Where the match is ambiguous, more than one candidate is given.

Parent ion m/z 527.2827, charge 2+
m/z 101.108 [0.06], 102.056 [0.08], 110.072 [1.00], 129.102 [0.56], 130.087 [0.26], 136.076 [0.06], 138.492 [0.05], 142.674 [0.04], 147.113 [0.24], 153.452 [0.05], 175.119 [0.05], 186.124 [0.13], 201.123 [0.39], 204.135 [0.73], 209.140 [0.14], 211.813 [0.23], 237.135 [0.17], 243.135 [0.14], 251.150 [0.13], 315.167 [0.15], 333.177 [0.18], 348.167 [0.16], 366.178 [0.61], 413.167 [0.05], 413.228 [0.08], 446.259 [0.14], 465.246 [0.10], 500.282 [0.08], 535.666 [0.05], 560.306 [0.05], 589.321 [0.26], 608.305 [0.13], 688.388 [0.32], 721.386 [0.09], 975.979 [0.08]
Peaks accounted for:
147.113 y_1
204.135 y_2
333.177 y_3
446.259 y_4
589.321 y_5
688.388 y_6
413.228 y_7++
366.178 b_3
465.246 b_4
608.305 b_5
721.386 b_6
129.102 y_1-H2O
130.087 y_1-NH3
186.124 y_2-H2O
315.167 y_3-H2O
348.167 b_3-H2O
201.123 a_2
209.140 int. HV-CO
237.135 int. HV
243.135 int. VE[Methyl]
251.150 int. LH
101.108 immonium K
102.056 immonium E
110.072 immonium H
Proposed sequence: DLHVE[Methyl]IEGK
Probability: 0.90
Modifications: methylation on E5
Monoisotopic mass: 1052.5502 Da
Mass error: +0.6 ppm
Share of listed intensity explained: 89%
Backbone bonds with an ion: 7 of 8
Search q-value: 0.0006

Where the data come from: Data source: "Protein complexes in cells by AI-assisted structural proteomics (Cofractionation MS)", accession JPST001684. Taxon: Bacillus subtilis subsp. subtilis str. 168. Peptides were produced with trypsin as the protease. Spectra were acquired on Q Exactive.